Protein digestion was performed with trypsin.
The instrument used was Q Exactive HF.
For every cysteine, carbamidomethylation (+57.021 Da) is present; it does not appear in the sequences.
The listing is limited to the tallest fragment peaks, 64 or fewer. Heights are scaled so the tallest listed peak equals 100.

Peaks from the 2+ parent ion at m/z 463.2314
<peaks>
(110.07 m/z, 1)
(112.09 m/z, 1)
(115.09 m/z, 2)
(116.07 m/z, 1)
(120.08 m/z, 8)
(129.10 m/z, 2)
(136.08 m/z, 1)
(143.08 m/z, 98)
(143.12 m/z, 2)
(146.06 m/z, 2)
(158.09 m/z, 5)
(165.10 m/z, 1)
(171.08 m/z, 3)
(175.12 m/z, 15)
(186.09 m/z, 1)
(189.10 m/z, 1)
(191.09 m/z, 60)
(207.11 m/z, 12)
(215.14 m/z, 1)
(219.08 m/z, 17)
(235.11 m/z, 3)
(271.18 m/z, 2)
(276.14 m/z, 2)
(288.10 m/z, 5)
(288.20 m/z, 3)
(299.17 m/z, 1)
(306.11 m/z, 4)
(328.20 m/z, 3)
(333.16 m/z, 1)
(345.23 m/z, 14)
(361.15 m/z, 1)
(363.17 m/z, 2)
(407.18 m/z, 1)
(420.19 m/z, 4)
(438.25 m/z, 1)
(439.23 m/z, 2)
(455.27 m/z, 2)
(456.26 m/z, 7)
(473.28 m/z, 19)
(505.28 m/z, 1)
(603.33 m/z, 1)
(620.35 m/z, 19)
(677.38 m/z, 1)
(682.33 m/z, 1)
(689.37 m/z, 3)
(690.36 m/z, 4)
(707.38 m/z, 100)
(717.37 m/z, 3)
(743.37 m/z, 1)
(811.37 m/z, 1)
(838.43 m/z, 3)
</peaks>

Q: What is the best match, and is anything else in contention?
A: SMSFQGIR
Match probability: 99%

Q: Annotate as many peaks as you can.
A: 707.38 (y6), 191.09 (a2), 473.28 (y4), 620.35 (y5), 219.08 (b2), 175.12 (y1), 345.23 (y3), 207.11 (int(SF-CO)), 120.08 (imm F), 456.26 (y4-NH3), 158.09 (y1-NH3), 288.10 (b3-H2O), 690.36 (y6-NH3), 420.19 (int(SFQG)), 306.11 (b3), 689.37 (y6-H2O), 235.11 (int(SF)), 328.20 (y3-NH3), 288.20 (y2), 838.43 (y7), 455.27 (y4-H2O), 271.18 (y2-NH3), 276.14 (int(FQ)), 363.17 (int(SFQ)), 186.09 (int(QG)), 112.09 (imm R-NH3), 299.17 (int(QGI)), 603.33 (y5-NH3), 333.16 (int(FQG))